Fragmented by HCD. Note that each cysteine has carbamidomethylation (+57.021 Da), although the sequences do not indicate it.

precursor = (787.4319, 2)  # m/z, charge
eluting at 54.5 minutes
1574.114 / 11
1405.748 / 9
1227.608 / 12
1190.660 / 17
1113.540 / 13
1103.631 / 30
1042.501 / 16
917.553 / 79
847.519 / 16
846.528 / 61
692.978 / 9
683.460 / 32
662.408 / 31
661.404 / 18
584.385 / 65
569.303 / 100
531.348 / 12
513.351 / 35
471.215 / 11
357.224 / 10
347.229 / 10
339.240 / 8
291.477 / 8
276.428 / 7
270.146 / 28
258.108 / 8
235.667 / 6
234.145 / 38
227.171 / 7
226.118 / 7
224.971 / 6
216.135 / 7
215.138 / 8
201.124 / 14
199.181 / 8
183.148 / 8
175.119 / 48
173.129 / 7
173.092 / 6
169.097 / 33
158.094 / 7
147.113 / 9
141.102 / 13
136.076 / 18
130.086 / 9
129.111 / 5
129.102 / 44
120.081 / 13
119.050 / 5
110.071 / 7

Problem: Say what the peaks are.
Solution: 175.12 [y1], 513.35 [y4], 584.39 [y5], 683.46 [y6], 846.53 [y7], 917.55 [y8], 1103.63 [y9], 1190.66 [y10], 1405.75 [y12], 169.10 [b2], 270.15 [b3], 471.22 [b5], 158.09 [y1-NH3], 141.10 [a2], 173.09 [internal AT], 339.24 [internal PLK], 136.08 [immonium Y]

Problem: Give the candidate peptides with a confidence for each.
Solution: PATNSWAYVAPLKR
Match confidence: high, 99%

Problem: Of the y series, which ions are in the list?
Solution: y1, y4, y5, y6, y7, y8, y9, y10 and y12.

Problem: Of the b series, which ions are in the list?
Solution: b2, b3 and b5.

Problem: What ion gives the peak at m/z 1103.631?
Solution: For m/z 1103.631, the assignment is y9: the last 9 residues (WAYVAPLKR), charge 1+.

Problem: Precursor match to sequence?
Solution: With a calculated m/z of 787.4279, the error comes to +5.1 ppm.